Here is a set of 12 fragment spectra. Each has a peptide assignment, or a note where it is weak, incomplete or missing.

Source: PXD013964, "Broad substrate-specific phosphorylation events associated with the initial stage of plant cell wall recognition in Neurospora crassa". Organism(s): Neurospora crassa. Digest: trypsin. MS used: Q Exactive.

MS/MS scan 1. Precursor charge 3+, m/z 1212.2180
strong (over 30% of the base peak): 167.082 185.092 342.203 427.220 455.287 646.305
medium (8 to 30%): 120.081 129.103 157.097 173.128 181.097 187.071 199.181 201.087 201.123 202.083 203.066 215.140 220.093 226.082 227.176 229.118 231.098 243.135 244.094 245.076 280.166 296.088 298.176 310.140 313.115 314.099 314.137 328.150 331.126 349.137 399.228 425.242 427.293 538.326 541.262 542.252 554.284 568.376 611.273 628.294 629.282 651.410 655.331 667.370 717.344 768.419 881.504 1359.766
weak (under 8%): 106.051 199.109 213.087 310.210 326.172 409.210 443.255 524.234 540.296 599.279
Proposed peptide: IIDIITETLGFDEPTEAAEGEENDEDAAPSIENS
Reliability: probable
Alternatives: none
Modified residues: none
Molecular formula: C153H236N36O66
Calculated monoisotopic mass: 3633.6217 Da
Fragment matches: 106.051 is y1 | 220.093 is y2 | 349.137 is y3 | 646.305 is y6 | 717.344 is y7 | 227.176 is b2 | 342.203 is b3 | 455.287 is b4 | 568.376 is b5 | 202.083 is y2-H2O | 203.066 is y2-NH3 | 331.126 is y3-H2O | 628.294 is y6-H2O | 629.282 is y6-NH3 | 651.410 is b6-H2O | 881.504 is b8-H2O | 199.181 is a2 | 427.293 is a4 | 157.097 is int(PS-CO) | 167.082 is int(PS-H2O) | 173.128 is int(SI-CO) | 181.097 is int(PT-H2O) | 185.092 is int(PS) | 187.071 is int(EG) | 199.109 is int(PT) | 201.087 is int(EA) | 201.123 is int(SI) | 213.087 is int(TE-H2O) | 215.140 is int(IT) | 226.082 is int(EN-H2O) | 229.118 is int(ID) | 231.098 is int(TE) | 243.135 is int(IE) | 244.094 is int(EN) | 245.076 is int(DE) | 280.166 is int(PSI-H2O) | 298.176 is int(PSI) | 310.140 is int(EPT-H2O) | 328.150 is int(EPT) | 427.220 is int(PSIE) | 541.262 is int(PSIEN) | 120.081 is F immonium

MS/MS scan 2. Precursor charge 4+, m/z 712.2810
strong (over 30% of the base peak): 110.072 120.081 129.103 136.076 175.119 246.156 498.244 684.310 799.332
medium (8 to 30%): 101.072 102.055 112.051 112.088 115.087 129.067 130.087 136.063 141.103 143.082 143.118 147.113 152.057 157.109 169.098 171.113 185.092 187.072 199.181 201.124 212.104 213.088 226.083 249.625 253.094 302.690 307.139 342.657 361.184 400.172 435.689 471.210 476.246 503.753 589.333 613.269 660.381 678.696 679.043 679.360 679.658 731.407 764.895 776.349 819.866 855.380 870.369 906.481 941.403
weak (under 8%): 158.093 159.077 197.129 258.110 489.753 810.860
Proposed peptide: S[Phospho]SSFHRPRS[Phospho]PSMDDSAAADADHDAR
Reliability: unlikely
Alternatives: SS[Phospho]SFHRPRS[Phospho]PSMDDSAAADADHDAR - unlikely; SSS[Phospho]FHRPRS[Phospho]PSMDDSAAADADHDAR - unlikely; S[Phospho]S[Phospho]SFHRPRSPSMDDSAAADADHDAR - unlikely
The doubt is over which residue is modified.
Fragment matches for the first candidate: 175.119 is y1 | 246.156 is y2 | 361.184 is y3 | 498.244 is y4 | 249.625 is y4^2 | 613.269 is y5 | 307.139 is y5^2 | 684.310 is y6 | 342.657 is y6^2 | 799.332 is y7 | 400.172 is y7^2 | 870.369 is y8 | 435.689 is y8^2 | 941.403 is y9 | 471.210 is y9^2 | 157.109 is y1-H2O | 158.093 is y1-NH3 | 115.087 is int(AA-CO) | 143.082 is int(AA) | 159.077 is int(SA) | 185.092 is int(PS) | 187.072 is int(AD) | 253.094 is int(DH) | 258.110 is int(AAD) | 110.072 is H immonium | 112.088 is R-NH3 immonium | 120.081 is F immonium

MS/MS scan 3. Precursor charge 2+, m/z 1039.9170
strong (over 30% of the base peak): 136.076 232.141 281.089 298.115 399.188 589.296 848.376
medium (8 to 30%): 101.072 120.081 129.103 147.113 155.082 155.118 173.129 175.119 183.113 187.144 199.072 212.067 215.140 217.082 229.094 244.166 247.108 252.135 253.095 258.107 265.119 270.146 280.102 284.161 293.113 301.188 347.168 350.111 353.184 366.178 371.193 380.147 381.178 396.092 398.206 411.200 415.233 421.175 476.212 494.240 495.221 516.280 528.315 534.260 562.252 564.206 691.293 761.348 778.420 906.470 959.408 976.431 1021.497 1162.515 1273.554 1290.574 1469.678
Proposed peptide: S[Phospho]ISEYEQWQSGDLEDGR
Reliability: probable
Alternatives: SIS[Phospho]EYEQWQSGDLEDGR - unlikely
The doubt is over which residue is modified.
Modified residues: phosphorylation on S1
Molecular formula: C84H124N23O37P
Calculated monoisotopic mass: 2077.8266 Da
Fragment matches for the first candidate: 175.119 is y1 | 232.141 is y2 | 347.168 is y3 | 476.212 is y4 | 589.296 is y5 | 761.348 is y7 | 848.376 is y8 | 976.431 is y9 | 1162.515 is y10 | 1290.574 is y11 | 281.089 is b2 | 959.408 is y9-NH3 | 1273.554 is y11-NH3 | 183.113 is b2-H3PO4 | 270.146 is b3-H3PO4 | 350.111 is b3-H2O | 399.188 is b4-H3PO4 | 562.252 is b5-H3PO4 | 691.293 is b6-H3PO4 | 253.095 is a2 | 199.072 is int(SE-H2O) | 217.082 is int(SE) | 258.107 is int(EQ) | 265.119 is int(EY-CO) | 293.113 is int(EY) | 380.147 is int(SEY) | 421.175 is int(YEQ) | 101.072 is Q immonium | 136.076 is Y immonium

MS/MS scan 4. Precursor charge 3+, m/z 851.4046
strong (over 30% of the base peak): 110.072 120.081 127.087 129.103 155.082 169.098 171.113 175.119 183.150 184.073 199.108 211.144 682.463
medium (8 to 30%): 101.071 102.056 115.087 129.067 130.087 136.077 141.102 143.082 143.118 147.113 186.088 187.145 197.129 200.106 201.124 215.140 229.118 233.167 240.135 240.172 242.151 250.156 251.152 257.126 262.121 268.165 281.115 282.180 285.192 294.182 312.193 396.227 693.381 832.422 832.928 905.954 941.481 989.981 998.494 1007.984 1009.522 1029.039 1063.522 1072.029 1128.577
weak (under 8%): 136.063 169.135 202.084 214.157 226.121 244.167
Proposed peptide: TPLFNAFSQARPDS[Phospho]GHGRPTTSK
Reliability: unlikely
Alternatives: TPLFNAFSQARPDSGHGRPT[Phospho]TSK - unlikely; TPLFNAFSQARPDSGHGRPTTS[Phospho]K - unlikely; TPLFNAFS[Phospho]QARPDSGHGRPTTSK - unlikely
The doubt is over which residue is modified.
Fragment matches for the first candidate: 147.113 is y1 | 199.108 is b2 | 312.193 is b3 | 129.103 is y1-H2O | 130.087 is y1-NH3 | 1009.522 is y10-H3PO4 | 832.422 is y16-H3PO4^2 | 905.954 is y17-H3PO4^2 | 941.481 is y18-H3PO4^2 | 998.494 is y19-H3PO4^2 | 1072.029 is y20-H3PO4^2 | 1128.577 is y21-H3PO4^2 | 294.182 is b3-H2O | 171.113 is a2 | 101.071 is Q immonium | 110.072 is H immonium | 120.081 is F immonium | 832.928 is y16-H3PO4^2 13C

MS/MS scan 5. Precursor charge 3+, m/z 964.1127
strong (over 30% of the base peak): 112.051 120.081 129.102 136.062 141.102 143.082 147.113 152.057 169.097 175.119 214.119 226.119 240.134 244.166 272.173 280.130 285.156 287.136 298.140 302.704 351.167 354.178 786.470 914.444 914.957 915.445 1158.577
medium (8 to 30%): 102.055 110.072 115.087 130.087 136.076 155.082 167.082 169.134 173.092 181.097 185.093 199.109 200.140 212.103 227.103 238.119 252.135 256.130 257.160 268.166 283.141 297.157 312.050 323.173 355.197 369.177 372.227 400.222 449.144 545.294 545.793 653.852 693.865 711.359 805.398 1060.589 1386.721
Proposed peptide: TANLLPSS[Phospho]PSSGPSNNQPQQGTTELER
Reliability: unlikely
Alternatives: TANLLPS[Phospho]SPSSGPSNNQPQQGTTELER - unlikely; TANLLPSSPSSGPS[Phospho]NNQPQQGTTELER - unlikely; TANLLPSSPSS[Phospho]GPSNNQPQQGTTELER - unlikely
The doubt is over which residue is modified.
Fragment matches for the first candidate: 175.119 is y1 | 805.398 is y7 | 1158.577 is y10 | 173.092 is b2 | 287.136 is b3 | 400.222 is b4 | 915.445 is y8-H2O | 155.082 is b2-H2O | 372.227 is a4 | 102.055 is E immonium

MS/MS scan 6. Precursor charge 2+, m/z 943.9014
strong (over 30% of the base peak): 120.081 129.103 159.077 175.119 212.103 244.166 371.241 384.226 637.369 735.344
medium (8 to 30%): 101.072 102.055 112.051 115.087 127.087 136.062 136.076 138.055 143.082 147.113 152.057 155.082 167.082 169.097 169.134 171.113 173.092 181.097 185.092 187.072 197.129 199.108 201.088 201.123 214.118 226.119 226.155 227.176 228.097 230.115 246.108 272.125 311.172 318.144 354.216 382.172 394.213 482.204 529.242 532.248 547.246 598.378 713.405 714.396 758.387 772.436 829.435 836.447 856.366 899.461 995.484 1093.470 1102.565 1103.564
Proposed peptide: TGSFT[Phospho]ALGYSSPGVGT[Phospho]PK
Reliability: possible
Alternatives: TGSFTALGYSS[Phospho]PGVGT[Phospho]PK - unlikely
The doubt is over which residue is modified.
Fragment matches for the first candidate: 147.113 is y1 | 244.166 is y2 | 482.204 is y4 | 735.344 is y7 | 159.077 is b2 | 246.108 is b3 | 129.103 is y1-H2O | 226.155 is y2-H2O | 384.226 is y4-H3PO4 | 637.369 is y7-H3PO4 | 228.097 is b3-H2O | 547.246 is b6-H3PO4 | 214.118 is int(GVG) | 272.125 is int(SSP) | 311.172 is int(PGVG) | 120.081 is F immonium | 136.076 is Y immonium

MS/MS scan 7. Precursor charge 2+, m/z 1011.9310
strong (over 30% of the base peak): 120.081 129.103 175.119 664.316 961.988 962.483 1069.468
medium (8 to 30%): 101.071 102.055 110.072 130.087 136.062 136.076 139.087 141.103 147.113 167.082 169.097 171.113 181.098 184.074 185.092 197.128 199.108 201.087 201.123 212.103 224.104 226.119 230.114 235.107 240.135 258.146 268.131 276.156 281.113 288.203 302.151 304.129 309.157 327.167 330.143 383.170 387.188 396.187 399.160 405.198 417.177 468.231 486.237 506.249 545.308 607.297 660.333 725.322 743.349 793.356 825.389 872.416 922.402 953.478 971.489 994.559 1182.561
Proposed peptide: [Acetyl]-ASFS[Phospho]PTQIFEEGTTEEK
Reliability: probable
Alternatives: none
Modified residues: acetylation on the N-terminus and phosphorylation on S4
Molecular formula: C85H128N19O36P
Calculated monoisotopic mass: 2021.8507 Da
Fragment matches: 147.113 is y1 | 276.156 is y2 | 405.198 is y3 | 506.249 is y4 | 607.297 is y5 | 664.316 is y6 | 793.356 is y7 | 922.402 is y8 | 1069.468 is y9 | 1182.561 is y10 | 201.087 is b2 | 129.103 is y1-H2O | 130.087 is y1-NH3 | 258.146 is y2-H2O | 387.188 is y3-H2O | 330.143 is b3-H2O | 417.177 is b4-H3PO4 | 309.157 is int(PTQ-H2O) | 327.167 is int(PTQ) | 101.071 is Q immonium | 102.055 is E immonium | 120.081 is F immonium

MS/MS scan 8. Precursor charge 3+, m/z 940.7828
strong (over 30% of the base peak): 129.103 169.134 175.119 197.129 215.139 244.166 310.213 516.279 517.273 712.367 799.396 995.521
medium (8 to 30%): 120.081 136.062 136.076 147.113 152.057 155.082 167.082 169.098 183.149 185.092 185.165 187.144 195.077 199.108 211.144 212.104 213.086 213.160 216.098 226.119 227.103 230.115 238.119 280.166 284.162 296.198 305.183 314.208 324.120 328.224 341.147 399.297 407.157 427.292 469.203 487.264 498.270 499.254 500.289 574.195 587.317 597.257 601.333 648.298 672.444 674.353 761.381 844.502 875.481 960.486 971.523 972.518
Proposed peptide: LENNGNPLPLPSPETAT[Phospho]PVSPDQQPK
Reliability: unlikely
Alternatives: LENNGNPLPLPS[Phospho]PETATPVSPDQQPK - unlikely; LENNGNPLPLPSPET[Phospho]ATPVSPDQQPK - unlikely
The doubt is over which residue is modified.
Fragment matches for the first candidate: 147.113 is y1 | 244.166 is y2 | 500.289 is y4 | 712.367 is y6 | 799.396 is y7 | 995.521 is y9 | 498.270 is y9^2 | 129.103 is y1-H2O | 215.139 is a2

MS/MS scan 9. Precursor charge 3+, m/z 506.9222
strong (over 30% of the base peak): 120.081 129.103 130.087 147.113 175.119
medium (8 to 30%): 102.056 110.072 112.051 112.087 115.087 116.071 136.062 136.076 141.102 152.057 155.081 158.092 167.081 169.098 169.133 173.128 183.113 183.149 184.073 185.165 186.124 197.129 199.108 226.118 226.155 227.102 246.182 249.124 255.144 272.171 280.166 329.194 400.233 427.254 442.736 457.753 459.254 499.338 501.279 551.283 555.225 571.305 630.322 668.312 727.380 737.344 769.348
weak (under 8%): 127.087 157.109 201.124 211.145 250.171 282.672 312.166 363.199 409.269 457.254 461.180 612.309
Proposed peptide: LPSLTS[Phospho]IPETAGPR
Reliability: possible
Alternatives: LPS[Phospho]LTSIPETAGPR - possible; LPSLT[Phospho]SIPETAGPR - unlikely
The doubt is over which residue is modified.
Fragment matches for the first candidate: 175.119 is y1 | 272.171 is y2 | 329.194 is y3 | 400.233 is y4 | 501.279 is y5 | 630.322 is y6 | 727.380 is y7 | 211.145 is b2 | 157.109 is y1-H2O | 158.092 is y1-NH3 | 255.144 is y2-NH3 | 312.166 is y3-NH3 | 612.309 is y6-H2O | 280.166 is b3-H2O | 183.149 is a2 | 226.118 is int(AGP) | 102.056 is E immonium | 112.087 is R-NH3 immonium

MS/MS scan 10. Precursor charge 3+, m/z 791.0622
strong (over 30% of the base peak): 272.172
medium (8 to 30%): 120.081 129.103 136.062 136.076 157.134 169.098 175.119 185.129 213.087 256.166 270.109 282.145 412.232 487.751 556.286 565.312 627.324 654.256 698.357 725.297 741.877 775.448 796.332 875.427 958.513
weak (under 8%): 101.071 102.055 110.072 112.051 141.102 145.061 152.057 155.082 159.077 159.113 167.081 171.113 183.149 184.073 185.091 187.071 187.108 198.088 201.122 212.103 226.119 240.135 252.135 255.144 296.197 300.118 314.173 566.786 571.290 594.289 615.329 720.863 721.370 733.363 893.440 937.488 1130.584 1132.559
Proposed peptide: ALAPPSPSPSVGSVASAVAAGSGT[Phospho]PR
Reliability: probable
Alternatives: none
Modified residues: phosphorylation on T24
Molecular formula: C98H164N29O37P
Calculated monoisotopic mass: 2370.1581 Da
Fragment matches: 175.119 is y1 | 272.172 is y2 | 654.256 is y6 | 725.297 is y7 | 796.332 is y8 | 185.129 is b2 | 256.166 is b3 | 255.144 is y2-NH3 | 412.232 is y4-H3PO4 | 556.286 is y6-H3PO4 | 627.324 is y7-H3PO4 | 698.357 is y8-H3PO4 | 1130.584 is b13-H2O | 157.134 is a2 | 141.102 is int(AP-CO) | 145.061 is int(GS) | 159.077 is int(AS) | 159.113 is int(SV-CO) | 167.081 is int(PS-H2O) | 169.098 is int(AP) | 171.113 is int(VA) | 185.091 is int(PS) | 187.108 is int(SV) | 282.145 is int(PPS)

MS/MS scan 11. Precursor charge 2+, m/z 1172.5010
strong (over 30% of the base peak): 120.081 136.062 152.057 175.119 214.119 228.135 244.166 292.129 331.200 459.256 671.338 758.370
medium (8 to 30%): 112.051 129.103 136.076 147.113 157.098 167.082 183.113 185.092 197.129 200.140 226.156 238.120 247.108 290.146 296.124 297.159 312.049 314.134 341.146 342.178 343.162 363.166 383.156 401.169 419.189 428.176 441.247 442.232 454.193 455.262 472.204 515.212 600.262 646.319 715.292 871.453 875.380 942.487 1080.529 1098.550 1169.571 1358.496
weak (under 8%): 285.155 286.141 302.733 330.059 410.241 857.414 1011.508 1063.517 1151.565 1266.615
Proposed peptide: SGFAPSESAQDASS[Phospho]ALSPDQSPK
Reliability: likely
Alternatives: SGFAPSESAQDAS[Phospho]SALSPDQSPK - unlikely
The doubt is over which residue is modified.
Fragment matches for the first candidate: 147.113 is y1 | 244.166 is y2 | 331.200 is y3 | 459.256 is y4 | 671.338 is y6 | 758.370 is y7 | 871.453 is y8 | 942.487 is y9 | 292.129 is b3 | 363.166 is b4 | 129.103 is y1-H2O | 226.156 is y2-H2O | 441.247 is y4-H2O | 442.232 is y4-NH3 | 1011.508 is y10-H3PO4 | 1098.550 is y11-H3PO4 | 1169.571 is y12-H3PO4 | 157.098 is int(PS-CO) | 167.082 is int(PS-H2O) | 185.092 is int(PS) | 296.124 is int(PSE-H2O) | 314.134 is int(PSE) | 341.146 is int(PDQ) | 401.169 is int(PSES) | 428.176 is int(SPDQ) | 472.204 is int(PSESA) | 600.262 is int(PSESAQ) | 120.081 is F immonium

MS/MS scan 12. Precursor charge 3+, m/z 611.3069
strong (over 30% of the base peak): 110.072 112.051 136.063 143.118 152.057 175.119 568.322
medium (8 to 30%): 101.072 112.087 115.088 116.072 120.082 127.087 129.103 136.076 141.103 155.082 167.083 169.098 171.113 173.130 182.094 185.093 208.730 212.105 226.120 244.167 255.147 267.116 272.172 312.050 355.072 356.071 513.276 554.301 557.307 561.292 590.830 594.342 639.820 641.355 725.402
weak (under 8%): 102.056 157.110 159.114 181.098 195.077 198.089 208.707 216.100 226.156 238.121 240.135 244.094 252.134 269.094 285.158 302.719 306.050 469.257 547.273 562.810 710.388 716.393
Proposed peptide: AVNPATPIRSST[Phospho]PSTPR
Reliability: possible
Alternatives: AVNPATPIRSS[Phospho]TPSTPR - unlikely; AVNPATPIRS[Phospho]STPSTPR - unlikely
The doubt is over which residue is modified.
Fragment matches for the first candidate: 175.119 is y1 | 272.172 is y2 | 557.307 is y5 | 639.820 is y11^2 | 171.113 is b2 | 285.158 is b3 | 554.301 is b6 | 157.110 is y1-H2O | 255.147 is y2-NH3 | 590.830 is y11-H3PO4^2 | 641.355 is y12-H3PO4^2 | 725.402 is y14-H3PO4^2 | 143.118 is a2 | 112.087 is R-NH3 immonium